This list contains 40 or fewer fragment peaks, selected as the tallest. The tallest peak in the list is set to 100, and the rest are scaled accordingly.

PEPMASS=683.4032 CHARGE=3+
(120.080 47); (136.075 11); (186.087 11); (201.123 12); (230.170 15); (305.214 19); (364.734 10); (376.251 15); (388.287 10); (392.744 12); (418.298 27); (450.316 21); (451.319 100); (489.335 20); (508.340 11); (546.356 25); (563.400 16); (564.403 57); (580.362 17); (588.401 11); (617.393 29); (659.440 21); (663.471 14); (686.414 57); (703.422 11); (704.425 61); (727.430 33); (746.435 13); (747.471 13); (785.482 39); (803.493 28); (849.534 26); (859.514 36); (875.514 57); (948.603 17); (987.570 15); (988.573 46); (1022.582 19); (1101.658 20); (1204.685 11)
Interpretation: [+304.2071]-LQLSEFVTVFEK[+304.2071], probability 0.99
Modified residues: a TMTpro tag on the N-terminus and a TMTpro tag on K12 | Precursor error: +1.3 ppm | Share of listed intensity explained: 36% | Source protein: Triacylglycerol hydrolase DDHD2 (Ddhd2, Q80Y98) | Location: 397-408 | Protein's organism: Mus musculus | Measured neutral mass: 2047.188 Da
Interpreted peaks: {"451.319": "y1", "875.514": "b5", "120.080": "F immonium", "727.430": "y3", "418.298": "b1", "546.356": "b2", "659.440": "b3", "1022.582": "b6", "305.214": "intact tag", "580.362": "y2", "1204.685": "b8-18"}
Likely also present: [+304.2071]-ALQSVGQIVGEVLK[+304.2071], 3+, precursor 683.76. Ions: b2 489.335, y2 564.403, b3 617.393, y3 663.471, b4 704.425, b5 803.493, y5 849.534, y6 948.603, b7 988.573, b8 1101.658

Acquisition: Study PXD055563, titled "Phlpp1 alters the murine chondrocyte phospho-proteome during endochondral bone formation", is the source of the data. The sample was prepared from Mus musculus. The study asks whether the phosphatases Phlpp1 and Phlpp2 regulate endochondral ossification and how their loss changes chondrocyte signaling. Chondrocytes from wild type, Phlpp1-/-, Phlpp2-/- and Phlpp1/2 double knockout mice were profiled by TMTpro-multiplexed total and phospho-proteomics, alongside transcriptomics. The sample: material: chondrocytes; extract: total protein (unenriched); fraction: 05. Protease used: trypsin. Recorded on Orbitrap Fusion Lumos.